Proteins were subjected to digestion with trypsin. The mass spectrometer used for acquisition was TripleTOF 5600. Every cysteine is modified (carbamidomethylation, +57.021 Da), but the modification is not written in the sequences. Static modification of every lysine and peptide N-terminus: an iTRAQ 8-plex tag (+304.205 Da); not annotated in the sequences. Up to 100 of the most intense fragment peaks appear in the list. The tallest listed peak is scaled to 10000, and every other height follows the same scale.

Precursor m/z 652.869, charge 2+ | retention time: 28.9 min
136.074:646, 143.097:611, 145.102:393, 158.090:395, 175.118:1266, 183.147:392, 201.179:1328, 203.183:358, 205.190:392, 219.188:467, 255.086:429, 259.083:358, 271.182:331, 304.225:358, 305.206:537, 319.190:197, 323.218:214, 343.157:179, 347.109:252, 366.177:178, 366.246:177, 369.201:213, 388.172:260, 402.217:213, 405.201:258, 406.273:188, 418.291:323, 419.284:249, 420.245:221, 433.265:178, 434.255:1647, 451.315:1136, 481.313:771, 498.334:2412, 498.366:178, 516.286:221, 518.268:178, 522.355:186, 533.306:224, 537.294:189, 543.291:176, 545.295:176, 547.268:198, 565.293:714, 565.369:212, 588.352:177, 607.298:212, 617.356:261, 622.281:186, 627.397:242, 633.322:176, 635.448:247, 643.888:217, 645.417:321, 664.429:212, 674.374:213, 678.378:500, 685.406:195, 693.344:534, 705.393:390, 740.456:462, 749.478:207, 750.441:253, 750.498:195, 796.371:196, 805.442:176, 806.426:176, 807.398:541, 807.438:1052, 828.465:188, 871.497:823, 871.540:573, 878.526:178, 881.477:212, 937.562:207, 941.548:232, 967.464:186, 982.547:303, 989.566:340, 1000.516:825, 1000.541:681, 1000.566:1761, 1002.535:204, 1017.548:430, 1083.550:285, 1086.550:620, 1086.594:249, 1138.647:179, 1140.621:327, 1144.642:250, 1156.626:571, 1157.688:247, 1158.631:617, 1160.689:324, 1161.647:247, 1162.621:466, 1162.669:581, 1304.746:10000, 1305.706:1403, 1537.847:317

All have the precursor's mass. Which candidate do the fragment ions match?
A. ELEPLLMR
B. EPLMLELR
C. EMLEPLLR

Selected: C, EMLEPLLR. Matching the b and y ions to the spectrum gives 3 for A, 4 for B and 9 for C.

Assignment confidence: very high, 99%
Marked peaks:
  158.090 y1-NH3
  175.118 y1
  271.182 y2-NH3
  434.255 b1
  481.313 y4-NH3
  498.334 y4
  537.294 a2
  565.293 b2
  643.888 precursor-H2O^2
  678.378 b3
  740.456 y6
  807.438 b4
  871.497 y7
  1017.548 b6
  1304.746 precursor